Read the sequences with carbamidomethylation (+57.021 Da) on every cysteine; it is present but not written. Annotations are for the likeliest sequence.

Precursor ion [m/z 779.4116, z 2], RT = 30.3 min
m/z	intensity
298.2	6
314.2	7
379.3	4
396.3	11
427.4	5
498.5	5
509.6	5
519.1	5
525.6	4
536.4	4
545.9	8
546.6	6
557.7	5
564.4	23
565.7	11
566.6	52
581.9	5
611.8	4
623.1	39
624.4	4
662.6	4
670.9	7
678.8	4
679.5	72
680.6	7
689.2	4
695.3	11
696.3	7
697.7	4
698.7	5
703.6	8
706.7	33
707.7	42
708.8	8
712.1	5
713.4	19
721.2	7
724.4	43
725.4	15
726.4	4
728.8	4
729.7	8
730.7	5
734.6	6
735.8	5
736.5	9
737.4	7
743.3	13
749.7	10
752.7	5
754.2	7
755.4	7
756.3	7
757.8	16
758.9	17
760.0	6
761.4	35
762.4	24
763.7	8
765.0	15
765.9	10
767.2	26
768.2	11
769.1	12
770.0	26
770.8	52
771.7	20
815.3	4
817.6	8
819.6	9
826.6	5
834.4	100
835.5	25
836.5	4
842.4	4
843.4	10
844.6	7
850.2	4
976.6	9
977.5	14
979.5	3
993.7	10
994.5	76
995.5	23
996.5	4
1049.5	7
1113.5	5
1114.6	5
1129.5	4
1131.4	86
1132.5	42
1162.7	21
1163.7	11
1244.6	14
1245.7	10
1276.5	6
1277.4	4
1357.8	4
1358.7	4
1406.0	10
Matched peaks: 314.2 is b3, 379.3 is y3-NH3, 396.3 is y3, 427.4 is b4, 536.4 is a5, 564.4 is b5, 566.6 is y9++, 623.1 is y10++, 679.5 is y11++, 724.4 is b6, 725.4 is b6 M+1, 770.8 is precursor-H2O++, 834.4 is y7, 835.5 is y7 M+1, 976.6 is y8-H2O, 977.5 is y8-NH3, 994.5 is y8, 995.5 is y8 M+1, 1049.5 is b9, 1113.5 is y9-H2O, 1131.4 is y9, 1132.5 is y9 M+1, 1162.7 is b10, 1163.7 is b10 M+1, 1244.6 is y10, 1245.7 is y10 M+1, 1276.5 is b11, 1277.4 is b11 M+1, 1357.8 is y11, 1358.7 is y11 M+1
Best match: TVLIHCPNNINEK(+6.02)
Estimated confidence: 99%
Next best: -
Elemental formula: C60[13C]6H110N20O21S; Precursor mass error: +0.6 ppm; Bonds covered: 8 of 12; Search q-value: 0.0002; Source protein: Poly(A) RNA polymerase, mitochondrial (Mtpap, Q9D0D3); Residues: 77-89

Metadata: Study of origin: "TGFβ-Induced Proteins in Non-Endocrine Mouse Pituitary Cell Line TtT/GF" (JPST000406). Organism: Mus musculus. Experimental condition: strain: TtT/GF; material: cultured cells; silac mix: vehicle (light) and TGFβ (heavy); fraction: fraction 14. Proteins were subjected to digestion with trypsin. For these measurements the instrument was LTQ Orbitrap. Low-resolution MS/MS; allow 0.5 m/z on fragment masses.